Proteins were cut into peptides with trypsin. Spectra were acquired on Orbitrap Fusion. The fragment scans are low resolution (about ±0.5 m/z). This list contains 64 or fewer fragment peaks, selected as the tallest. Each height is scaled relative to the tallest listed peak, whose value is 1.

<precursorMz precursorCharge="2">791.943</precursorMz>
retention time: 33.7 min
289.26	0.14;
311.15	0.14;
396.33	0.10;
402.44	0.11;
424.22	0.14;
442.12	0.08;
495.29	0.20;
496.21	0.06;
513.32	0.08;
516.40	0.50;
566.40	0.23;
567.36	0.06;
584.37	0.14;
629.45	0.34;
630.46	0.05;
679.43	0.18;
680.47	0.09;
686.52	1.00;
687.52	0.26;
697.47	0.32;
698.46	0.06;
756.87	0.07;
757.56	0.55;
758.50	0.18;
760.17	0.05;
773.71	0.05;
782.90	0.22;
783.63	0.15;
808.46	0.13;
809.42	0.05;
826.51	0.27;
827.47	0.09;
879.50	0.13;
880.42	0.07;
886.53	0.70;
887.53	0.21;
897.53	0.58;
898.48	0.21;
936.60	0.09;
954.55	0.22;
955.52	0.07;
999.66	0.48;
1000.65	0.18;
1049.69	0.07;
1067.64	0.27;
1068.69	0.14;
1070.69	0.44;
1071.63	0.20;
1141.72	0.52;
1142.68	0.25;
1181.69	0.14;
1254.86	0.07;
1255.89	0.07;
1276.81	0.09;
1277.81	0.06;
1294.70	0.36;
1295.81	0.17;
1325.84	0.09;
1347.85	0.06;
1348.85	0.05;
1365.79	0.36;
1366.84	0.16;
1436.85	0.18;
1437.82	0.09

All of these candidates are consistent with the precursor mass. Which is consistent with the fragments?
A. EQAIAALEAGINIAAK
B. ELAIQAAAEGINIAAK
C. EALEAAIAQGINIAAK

Choose A, EQAIAALEAGINIAAK. Matched b and y ions per candidate: 24 for A, 14 for B and 13 for C.

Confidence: very strong, 99%
Fragment annotation: 289.26 y3 | 311.15 b3-H2O | 402.44 y4 | 424.22 b4-H2O | 495.29 b5-H2O | 513.32 b5 | 516.40 y5 | 566.40 b6-H2O | 584.37 b6 | 629.45 y6 | 630.46 y6 13C | 679.43 b7-H2O | 686.52 y7 | 687.52 y7 13C | 697.47 b7 | 698.46 b7 13C | 757.56 y8 | 758.50 y8 13C | 782.90 precursor-H2O²⁺ | 808.46 b8-H2O | 826.51 b8 | 827.47 b8 13C | 879.50 b9-H2O | 886.53 y9 | 887.53 y9 13C | 897.53 b9 | 898.48 b9 13C | 936.60 b10-H2O | 954.55 b10 | 955.52 b10 13C | 999.66 y10 | 1000.65 y10 13C | 1049.69 b11-H2O | 1067.64 b11 | 1068.69 b11 13C | 1070.69 y11 | 1071.63 y11 13C | 1141.72 y12 | 1142.68 y12 13C | 1181.69 b12 | 1254.86 y13 | 1255.89 y13 13C | 1276.81 b13-H2O | 1294.70 b13 | 1295.81 b13 13C | 1325.84 y14 | 1347.85 b14-H2O | 1365.79 b14 | 1366.84 b14 13C | 1436.85 b15 | 1437.82 b15 13C